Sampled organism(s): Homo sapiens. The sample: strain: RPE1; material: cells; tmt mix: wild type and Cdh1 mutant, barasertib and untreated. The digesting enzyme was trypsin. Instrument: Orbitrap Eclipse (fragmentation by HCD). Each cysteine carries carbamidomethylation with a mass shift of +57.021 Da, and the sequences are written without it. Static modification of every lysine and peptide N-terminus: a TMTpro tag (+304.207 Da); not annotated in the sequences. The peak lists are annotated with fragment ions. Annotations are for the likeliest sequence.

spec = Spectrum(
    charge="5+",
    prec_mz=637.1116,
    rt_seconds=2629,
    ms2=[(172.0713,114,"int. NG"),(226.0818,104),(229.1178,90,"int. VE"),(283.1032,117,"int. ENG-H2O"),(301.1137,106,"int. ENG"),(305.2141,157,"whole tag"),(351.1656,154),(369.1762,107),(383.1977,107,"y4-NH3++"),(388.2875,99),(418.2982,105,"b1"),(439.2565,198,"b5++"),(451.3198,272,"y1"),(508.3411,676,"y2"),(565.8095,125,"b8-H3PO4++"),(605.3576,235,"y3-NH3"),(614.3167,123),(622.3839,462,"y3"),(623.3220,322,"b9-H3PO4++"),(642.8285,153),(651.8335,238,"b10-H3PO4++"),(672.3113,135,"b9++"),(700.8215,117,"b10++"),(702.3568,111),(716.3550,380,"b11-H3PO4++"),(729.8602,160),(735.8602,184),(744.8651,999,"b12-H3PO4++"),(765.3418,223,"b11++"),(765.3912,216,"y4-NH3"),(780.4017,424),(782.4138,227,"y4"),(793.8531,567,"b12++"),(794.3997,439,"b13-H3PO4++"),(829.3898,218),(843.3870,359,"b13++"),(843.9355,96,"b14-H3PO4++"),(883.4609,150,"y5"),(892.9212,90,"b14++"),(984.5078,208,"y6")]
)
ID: LSSERPSS(+79.97)DGEGVVENGITTCNGK
How sure: outside chance
Next best: LSSERPS(+79.97)SDGEGVVENGITTCNGK (outside chance); LS(+79.97)SERPSSDGEGVVENGITTCNGK (outside chance); LSS(+79.97)ERPSSDGEGVVENGITTCNGK (outside chance)
These differ only in where the modification sits.
Source protein: Actin filament-associated protein 1 (AFAP1, Q8N556)